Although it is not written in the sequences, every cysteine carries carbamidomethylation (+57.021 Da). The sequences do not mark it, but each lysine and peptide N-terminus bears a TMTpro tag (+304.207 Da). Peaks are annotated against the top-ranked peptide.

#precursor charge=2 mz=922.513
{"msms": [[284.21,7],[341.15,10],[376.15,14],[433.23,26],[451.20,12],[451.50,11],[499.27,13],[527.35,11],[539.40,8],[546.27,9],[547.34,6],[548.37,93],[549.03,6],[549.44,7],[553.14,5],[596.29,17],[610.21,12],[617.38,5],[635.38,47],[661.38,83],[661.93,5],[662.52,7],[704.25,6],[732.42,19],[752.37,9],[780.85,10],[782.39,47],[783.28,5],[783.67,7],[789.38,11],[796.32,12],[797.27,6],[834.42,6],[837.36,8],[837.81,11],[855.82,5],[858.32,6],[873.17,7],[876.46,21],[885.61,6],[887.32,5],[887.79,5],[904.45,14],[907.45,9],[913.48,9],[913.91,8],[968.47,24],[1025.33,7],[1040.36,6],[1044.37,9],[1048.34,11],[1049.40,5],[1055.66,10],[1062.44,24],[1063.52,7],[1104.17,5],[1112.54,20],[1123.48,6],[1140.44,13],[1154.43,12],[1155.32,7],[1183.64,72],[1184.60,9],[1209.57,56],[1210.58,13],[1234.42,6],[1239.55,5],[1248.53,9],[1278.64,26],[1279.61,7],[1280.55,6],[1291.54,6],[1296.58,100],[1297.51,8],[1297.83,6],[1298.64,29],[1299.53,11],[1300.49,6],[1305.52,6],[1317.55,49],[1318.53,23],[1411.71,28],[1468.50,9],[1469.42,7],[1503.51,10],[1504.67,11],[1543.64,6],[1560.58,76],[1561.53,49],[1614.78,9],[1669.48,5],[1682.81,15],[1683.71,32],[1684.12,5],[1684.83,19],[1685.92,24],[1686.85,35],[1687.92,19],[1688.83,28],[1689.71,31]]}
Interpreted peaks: 451.20 -> y1 +K, 548.37 -> y2 +P, 635.38 -> y3 +S, 782.39 -> y4 +F, 968.47 -> y5 +W, 1055.66 -> y6 +S, 1112.54 -> y7 +G, 1183.64 -> y8 +A, 1298.64 -> y9 +D, 1411.71 -> y10 +L, 433.23 -> b1 +Q, 546.27 -> b2 +L, 661.38 -> b3 +D, 732.42 -> b4 +A, 789.38 -> b5 +G, 876.46 -> b6 +S, 1062.44 -> b7 +W, 1209.57 -> b8 +F, 1296.58 -> b9 +S, 617.38 -> y3-H2O, 1278.64 -> b9-H2O, 913.48 -> precursor-H2O++, 783.28 -> y4 iso1, 1063.52 -> b7 iso1, 1184.60 -> y8 iso1, 1210.58 -> b8 iso1, 1297.51 -> b9 iso1, 1299.53 -> y9 iso1
Best candidate: QLDAGSWFSPK
Probability correct: 0.99
Mods: only the fixed ones; Elemental formula: C73[13C]14H132N16[15N]4O23; Backbone bonds with an ion: 10 of 10; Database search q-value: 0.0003; Protein: Glycerophosphoryl diester phosphodiesterase (KY5_1899, A0A291Q610); Precursor neutral mass: 1843.011 Da; Residues the ladder does not order: none

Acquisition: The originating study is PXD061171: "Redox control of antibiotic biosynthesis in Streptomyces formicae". The sample material stems from Streptomyces formicae. The sample: material: whole-cell biomass; medium: SFM agar; time: 5 days growth. For digestion, trypsin was used. Setup: Orbitrap Eclipse, CID. Low-resolution MS/MS; allow 0.5 m/z on fragment masses.